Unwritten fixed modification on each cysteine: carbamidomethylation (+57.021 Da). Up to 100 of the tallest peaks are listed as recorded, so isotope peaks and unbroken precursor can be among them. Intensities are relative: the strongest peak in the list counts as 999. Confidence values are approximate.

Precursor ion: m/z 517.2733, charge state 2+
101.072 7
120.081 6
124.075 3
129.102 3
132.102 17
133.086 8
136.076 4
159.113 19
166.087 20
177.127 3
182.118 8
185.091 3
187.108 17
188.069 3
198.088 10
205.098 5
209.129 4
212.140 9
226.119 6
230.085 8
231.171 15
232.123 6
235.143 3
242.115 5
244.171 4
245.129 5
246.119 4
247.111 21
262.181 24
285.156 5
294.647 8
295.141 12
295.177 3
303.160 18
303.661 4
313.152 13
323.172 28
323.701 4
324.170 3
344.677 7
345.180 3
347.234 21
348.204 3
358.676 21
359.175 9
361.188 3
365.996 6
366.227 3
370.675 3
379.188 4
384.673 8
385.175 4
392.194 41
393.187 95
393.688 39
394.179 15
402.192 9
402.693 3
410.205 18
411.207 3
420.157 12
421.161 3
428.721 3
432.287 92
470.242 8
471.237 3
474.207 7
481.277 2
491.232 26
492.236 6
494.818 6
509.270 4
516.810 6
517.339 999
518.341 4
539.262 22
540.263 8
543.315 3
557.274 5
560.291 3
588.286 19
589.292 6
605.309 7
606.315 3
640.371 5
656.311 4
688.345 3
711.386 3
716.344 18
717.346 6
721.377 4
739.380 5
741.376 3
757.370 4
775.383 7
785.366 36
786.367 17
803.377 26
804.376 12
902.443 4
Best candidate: VM(ox)FPPQSVL
ID confidence: confident, 99%
PTMs: oxidation on M2 | Chemical formula: C48H76N10O13S | Mass error: +0.6 ppm | Backbone bonds with an ion: 7 of 8 | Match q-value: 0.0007 | Protein match: Beta-casein (CSN2, P02666) | Organism: Bos taurus | Observed mass: 1032.532 Da | Peptide ends: one end was not made by the enzyme | Residues the ladder does not order: V1-M2
Ions assigned:
mz,ion
785.366,b7-H2O
323.172,internal PPQ
491.232,b4
803.377,b7
247.111,b2
588.286,b5
716.344,b6
410.205,internal PPQS
786.367,b7-H2O iso1
132.102,y1
231.171,y2
394.179,b3
313.152,internal PQS
295.141,internal PQS-H2O
804.376,b7 iso1
470.242,internal FPPQ
775.383,a7
101.072,imm(Q)
492.236,b4 iso1
717.346,b6 iso1
120.081,imm(F)
589.292,b5 iso1
640.371,y6
739.380,b7-CH4SO
902.443,b8
509.270,internal PPQSV
560.291,a5
411.207,internal PPQS iso1
688.345,a6
543.315,y5

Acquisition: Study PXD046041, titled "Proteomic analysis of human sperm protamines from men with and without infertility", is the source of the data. The sample originates from Homo sapiens. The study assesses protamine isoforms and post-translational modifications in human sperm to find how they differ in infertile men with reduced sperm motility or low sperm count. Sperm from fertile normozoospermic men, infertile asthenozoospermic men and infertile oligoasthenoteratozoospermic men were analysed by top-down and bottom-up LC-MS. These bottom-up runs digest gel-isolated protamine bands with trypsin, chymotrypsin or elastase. Hypotonic sperm lysis, reduction/alkylation, HCl acid extraction and TCA precipitation of protamines; SDS-PAGE protamine 1/2 bands digested with trypsin, chymotrypsin or elastase; nanoLC C18 30 min gradient, Orbitrap Fusion Lumos data-dependent MS/MS. Recorded for this sample: material: sperm; extract: acid-extracted protamines, gel bands of protamine 1 and 2. The proteins underwent chymotrypsin digestion. Instrument = Orbitrap Fusion Lumos.